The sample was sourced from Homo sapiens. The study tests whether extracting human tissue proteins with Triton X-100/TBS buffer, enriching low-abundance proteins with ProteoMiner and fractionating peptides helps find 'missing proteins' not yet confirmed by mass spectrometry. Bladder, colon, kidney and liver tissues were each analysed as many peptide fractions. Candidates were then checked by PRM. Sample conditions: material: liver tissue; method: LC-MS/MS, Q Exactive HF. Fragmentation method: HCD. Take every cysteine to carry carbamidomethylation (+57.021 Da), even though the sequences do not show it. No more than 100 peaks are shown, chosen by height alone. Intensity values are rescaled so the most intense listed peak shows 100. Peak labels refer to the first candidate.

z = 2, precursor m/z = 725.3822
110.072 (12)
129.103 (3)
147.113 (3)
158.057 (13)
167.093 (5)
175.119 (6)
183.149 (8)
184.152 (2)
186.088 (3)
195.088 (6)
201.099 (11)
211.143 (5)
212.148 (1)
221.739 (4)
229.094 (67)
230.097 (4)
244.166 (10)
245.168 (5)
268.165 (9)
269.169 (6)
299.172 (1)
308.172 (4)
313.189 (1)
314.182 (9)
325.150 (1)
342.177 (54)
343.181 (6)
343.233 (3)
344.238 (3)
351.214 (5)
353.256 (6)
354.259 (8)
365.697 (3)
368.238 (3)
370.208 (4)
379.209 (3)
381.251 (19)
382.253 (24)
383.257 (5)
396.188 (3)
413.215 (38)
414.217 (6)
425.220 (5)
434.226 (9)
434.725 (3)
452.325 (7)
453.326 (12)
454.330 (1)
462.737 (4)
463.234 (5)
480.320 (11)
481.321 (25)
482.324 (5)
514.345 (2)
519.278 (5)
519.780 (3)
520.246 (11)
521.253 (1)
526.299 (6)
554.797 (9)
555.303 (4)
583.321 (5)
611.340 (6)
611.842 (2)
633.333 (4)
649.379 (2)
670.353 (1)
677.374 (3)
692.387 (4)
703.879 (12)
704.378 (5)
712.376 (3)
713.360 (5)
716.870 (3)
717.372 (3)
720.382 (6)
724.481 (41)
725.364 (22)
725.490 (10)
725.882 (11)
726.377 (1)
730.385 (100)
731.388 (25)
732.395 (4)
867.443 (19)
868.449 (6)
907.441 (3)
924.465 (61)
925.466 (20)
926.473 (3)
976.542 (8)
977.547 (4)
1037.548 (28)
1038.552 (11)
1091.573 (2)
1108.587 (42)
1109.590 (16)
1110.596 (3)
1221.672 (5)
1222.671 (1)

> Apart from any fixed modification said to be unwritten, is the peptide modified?
Yes, namely carbamylation on the N-terminus.

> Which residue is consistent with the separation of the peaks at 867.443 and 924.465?
Spacing 57.022 -> glycine (G), residue mass 57.021.

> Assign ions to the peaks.
y1 +R	175.119
y6	520.246
y7 +L	633.333
y8 +P	730.385
y8 2+	365.697
y9 +H	867.443
y9 2+	434.226
y10 +G	924.465
y10 2+	462.737
y11 +L	1037.548
y11 2+	519.278
y12 +A	1108.587
y12 2+	554.797
y13 +I	1221.672
y13 2+	611.340
b2 +[Carbamyl]-GG	158.057
b3 +A	229.094
b4 +I	342.177
b5 +A	413.215
b6 +L	526.299
b7 +G	583.321
b8 +H	720.382
y8-H2O	712.376
y8-NH3	713.360
y9-H2O 2+	425.220
y10-NH3	907.441
a3	201.099
a4	314.182
a8	692.387
parent-NH3 2+	716.870
int GH-CO	167.093
int PL-CO	183.149
int GH	195.088
int PL	211.143
int PLG	268.165
int LGH	308.172
int GAIA	313.189
int ALGH	379.209
imm. H	110.072
int PL-CO iso1	184.152
int PL iso1	212.148
b3 iso1	230.097
b4 iso1	343.181
b5 iso1	414.217
y9 2+ iso1	434.725
y11 2+ iso1	519.780
y6 iso1	521.253
y12 2+ iso1	555.303
y13 2+ iso1	611.842
parent-NH3 2+ iso1	717.372
y8 iso1	731.388
y8 iso2	732.395
y9 iso1	868.449
y10 iso1	925.466
y10 iso2	926.473
y11 iso1	1038.552
y12 iso1	1109.590
y12 iso2	1110.596
y13 iso1	1222.671

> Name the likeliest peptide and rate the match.
* [Carbamyl]-GGAIALGHPLGGSGSR (prob. 99%)

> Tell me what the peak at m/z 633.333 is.
The m/z 633.333 peak is y7, meaning the last 7 residues (LGGSGSR), charge 1+.

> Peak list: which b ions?
b2, b3, b4, b5, b6, b7 and b8.

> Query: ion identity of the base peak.
Peak at m/z 730.385, assigned y8: the last 8 residues (PLGGSGSR), charge 1+.